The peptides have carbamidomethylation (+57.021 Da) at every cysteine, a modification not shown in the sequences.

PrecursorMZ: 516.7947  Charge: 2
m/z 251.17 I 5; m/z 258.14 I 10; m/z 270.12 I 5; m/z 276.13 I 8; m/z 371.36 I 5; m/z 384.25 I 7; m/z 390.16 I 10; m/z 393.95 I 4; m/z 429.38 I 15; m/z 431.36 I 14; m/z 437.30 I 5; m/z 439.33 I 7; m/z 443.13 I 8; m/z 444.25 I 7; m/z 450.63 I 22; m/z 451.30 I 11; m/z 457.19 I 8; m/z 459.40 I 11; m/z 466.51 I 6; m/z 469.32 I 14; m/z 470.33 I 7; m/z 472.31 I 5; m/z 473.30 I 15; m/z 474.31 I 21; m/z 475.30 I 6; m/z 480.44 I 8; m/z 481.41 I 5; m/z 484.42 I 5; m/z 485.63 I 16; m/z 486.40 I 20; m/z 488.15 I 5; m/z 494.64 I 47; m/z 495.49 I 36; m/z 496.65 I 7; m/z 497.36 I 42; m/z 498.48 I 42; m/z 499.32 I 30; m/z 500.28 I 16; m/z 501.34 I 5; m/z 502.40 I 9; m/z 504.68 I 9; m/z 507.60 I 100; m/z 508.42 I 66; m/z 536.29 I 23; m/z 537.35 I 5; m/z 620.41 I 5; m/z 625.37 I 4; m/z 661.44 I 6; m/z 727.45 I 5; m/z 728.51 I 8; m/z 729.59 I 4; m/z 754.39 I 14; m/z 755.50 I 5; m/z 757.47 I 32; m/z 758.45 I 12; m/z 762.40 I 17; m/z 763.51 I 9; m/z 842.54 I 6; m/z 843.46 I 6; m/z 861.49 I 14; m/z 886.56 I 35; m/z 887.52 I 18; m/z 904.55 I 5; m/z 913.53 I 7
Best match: RINIPYEK (firm)
Mods: none
Molecular formula: C47H77N13O13
Calculated monoisotopic mass: 1031.5764 Da
Share of listed intensity explained: 33%
Bond coverage: 6 of 7
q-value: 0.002
Protein: Ribosome maturation factor RimP (rimP, P32726)
Protein positions: 139-146
Protein's organism: Bacillus subtilis
Precursor neutral mass: 1031.575 Da
Residues the ladder does not order: R1-I2
Fragment matches: precursor-H2O^2 = 507.60 | b4 = 497.36 | b7 = 886.56 | b6 = 757.47 | y4 = 536.29 | b7 iso1 = 887.52 | b6 iso1 = 758.45 | y2-H2O = 258.14 | b4-NH3 = 480.44 | y2 = 276.13 | y3 = 439.33 | b3 = 384.25 | y4 iso1 = 537.35 | b2 = 270.12

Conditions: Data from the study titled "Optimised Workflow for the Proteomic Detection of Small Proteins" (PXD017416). The analysed material came from Bacillus subtilis subsp. subtilis str. 168. Sample details: strain: 168 trp+; material: cells; extract: Lys-C digest; method: LTQ Orbitrap Elite, CID. Fragmented by CID. Fragments were measured at unit resolution, so match them within 0.5 m/z.